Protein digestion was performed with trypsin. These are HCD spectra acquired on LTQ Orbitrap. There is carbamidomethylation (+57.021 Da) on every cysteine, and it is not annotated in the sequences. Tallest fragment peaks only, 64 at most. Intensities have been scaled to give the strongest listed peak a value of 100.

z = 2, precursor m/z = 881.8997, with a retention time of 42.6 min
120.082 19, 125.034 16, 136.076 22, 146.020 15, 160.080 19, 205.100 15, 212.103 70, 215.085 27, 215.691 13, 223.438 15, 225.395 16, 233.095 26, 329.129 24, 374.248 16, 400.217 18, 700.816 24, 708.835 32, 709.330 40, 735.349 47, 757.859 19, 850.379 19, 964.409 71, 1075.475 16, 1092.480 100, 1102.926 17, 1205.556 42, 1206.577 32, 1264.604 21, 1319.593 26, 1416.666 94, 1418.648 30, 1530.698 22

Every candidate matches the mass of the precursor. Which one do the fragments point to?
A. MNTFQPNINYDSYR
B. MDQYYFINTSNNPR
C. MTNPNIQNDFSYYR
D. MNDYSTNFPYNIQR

Answer: C
Matched fragment ions of the b and y series: 2 for A, 1 for B, 10 for C and 0 for D.

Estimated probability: 99%
Ion assignments: 120.082 is Imm-F, 136.076 is Imm-Y, 205.100 is a2+, 212.103 is internal NP, 215.085 is b2-H2O+, 233.095 is b2+, 329.129 is b3-H2O+, 708.835 is y11++, 709.330 is y11++ M+1, 735.349 is y5+, 850.379 is y6+, 964.409 is y7+, 1092.480 is y8+, 1205.556 is y9+, 1319.593 is y10+, 1416.666 is y11+, 1530.698 is y12+